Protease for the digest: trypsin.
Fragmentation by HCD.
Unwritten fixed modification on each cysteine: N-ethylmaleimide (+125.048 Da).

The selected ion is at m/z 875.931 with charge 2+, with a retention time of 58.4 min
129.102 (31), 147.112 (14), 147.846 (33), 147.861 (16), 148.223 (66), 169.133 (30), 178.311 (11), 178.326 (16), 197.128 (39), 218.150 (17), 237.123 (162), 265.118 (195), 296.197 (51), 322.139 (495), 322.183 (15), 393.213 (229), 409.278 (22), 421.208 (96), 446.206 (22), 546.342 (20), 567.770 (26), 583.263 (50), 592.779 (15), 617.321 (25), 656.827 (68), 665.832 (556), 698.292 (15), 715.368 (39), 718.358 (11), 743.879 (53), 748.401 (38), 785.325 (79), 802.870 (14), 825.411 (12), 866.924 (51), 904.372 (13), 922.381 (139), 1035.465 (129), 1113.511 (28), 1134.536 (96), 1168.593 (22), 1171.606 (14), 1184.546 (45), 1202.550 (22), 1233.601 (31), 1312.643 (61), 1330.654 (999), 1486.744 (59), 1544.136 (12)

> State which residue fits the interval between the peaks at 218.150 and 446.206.
For a gap of 228.056, the match is cysteine (C) with N-ethylmaleimide, with residue mass 228.057.

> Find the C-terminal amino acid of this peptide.
The residue is lysine (K).

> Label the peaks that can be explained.
147.112: y1, 218.150: y2, 446.206: y3, 583.263: y4, 698.292: y5, 785.325: y6, 922.381: y7, 1035.465: y8, 1134.536: y9, 567.770: y9^2+, 1233.601: y10, 1330.654: y11, 665.832: y11^2+, 715.368: y12^2+, 1486.744: y13, 743.879: y13^2+, 825.411: y14^2+, 265.118: b2, 322.139: b3, 421.208: b4, 617.321: b6, 1168.593: b11, 802.870: b14^2+, 129.102: y1-18, 904.372: y7-18, 1312.643: y11-18, 656.827: y11-18^2+, 237.123: a2, 393.213: a4, 866.924: parent-18^2+, 169.133: int(VP-28), 197.128: int(VP), 296.197: int(VPV), 409.278: int(PVVL), 546.342: int(PVVLH)

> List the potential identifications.
TYGVPVVLHSDHCAK
Estimated confidence: 99%
Also possible: none